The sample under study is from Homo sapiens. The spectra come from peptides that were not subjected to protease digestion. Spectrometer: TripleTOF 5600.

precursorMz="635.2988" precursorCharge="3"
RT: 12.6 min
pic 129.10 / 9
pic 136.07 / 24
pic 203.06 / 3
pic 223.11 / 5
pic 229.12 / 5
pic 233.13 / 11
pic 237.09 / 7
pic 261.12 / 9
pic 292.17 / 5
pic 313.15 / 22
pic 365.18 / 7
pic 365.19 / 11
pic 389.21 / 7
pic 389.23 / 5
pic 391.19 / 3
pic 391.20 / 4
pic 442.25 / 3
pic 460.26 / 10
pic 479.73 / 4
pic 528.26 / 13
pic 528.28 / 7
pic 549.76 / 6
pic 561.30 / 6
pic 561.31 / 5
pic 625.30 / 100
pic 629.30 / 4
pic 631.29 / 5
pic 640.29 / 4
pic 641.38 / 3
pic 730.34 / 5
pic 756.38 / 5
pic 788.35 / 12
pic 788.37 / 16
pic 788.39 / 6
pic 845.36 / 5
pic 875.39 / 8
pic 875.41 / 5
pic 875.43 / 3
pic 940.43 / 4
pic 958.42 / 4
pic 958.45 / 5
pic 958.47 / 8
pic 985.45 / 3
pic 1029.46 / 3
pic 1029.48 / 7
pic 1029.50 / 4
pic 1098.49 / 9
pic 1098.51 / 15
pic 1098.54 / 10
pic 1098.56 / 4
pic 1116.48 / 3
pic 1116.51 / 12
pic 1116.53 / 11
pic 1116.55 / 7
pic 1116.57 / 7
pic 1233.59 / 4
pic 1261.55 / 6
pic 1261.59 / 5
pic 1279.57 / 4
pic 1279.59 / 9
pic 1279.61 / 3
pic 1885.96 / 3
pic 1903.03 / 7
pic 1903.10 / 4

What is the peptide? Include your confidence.
IDNKGIDSDASYPYKAM(+15.99)
Confidence: firm

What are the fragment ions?
136.07 is imm Y | 203.06 is internal DS | 229.12 is b2 | 233.13 is internal YP-CO | 237.09 is y2 | 261.12 is internal YP | 292.17 is internal YK | 313.15 is y5 2+ | 365.19 is y3 | 389.21 is internal PYK | 460.26 is internal PYKA | 479.73 is b9 2+ | 528.26 is y4 | 528.28 is b5 | 549.76 is b11-H2O 2+ | 561.30 is y5-CH4SO | 625.30 is y5 | 629.30 is prec-H2O 3+ | 631.29 is b12-H2O 2+ | 640.29 is b12 2+ | 756.38 is b7 | 788.37 is y6 | 875.39 is y7 | 940.43 is b9-H2O | 958.45 is b9 | 1029.48 is b10 | 1098.51 is b11-H2O | 1116.51 is b11 | 1261.55 is b12-H2O | 1279.57 is b12